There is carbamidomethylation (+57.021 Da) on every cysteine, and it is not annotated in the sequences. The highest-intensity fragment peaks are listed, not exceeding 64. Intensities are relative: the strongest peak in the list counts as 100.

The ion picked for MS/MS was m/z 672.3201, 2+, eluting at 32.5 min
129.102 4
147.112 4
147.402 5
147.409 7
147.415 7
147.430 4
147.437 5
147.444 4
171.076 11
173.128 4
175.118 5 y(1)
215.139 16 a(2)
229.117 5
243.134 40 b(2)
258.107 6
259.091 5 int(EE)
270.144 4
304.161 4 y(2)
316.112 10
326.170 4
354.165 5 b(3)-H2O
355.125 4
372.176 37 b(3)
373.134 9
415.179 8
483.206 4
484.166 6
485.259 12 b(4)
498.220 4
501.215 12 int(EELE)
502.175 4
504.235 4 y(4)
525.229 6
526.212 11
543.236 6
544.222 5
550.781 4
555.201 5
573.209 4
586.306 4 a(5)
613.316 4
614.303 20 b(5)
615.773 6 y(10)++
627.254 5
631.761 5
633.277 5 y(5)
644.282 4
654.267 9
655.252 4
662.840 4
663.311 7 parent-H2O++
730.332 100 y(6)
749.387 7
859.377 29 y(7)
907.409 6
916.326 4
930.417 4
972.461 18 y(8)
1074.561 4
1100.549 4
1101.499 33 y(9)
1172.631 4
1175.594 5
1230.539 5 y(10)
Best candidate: IEELEPEAEER (0.99)
PTMs: none
Elemental formula: C56H90N14O24
Theoretical neutral mass: 1342.6252 Da
Error: +0.3 ppm
Bonds covered: 9 of 10

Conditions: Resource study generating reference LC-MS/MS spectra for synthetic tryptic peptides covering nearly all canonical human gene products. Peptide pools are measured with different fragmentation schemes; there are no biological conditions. Recorded for this sample: run type: standard. MS/MS fragmentation: HCD. Sample: chemically synthesised peptides.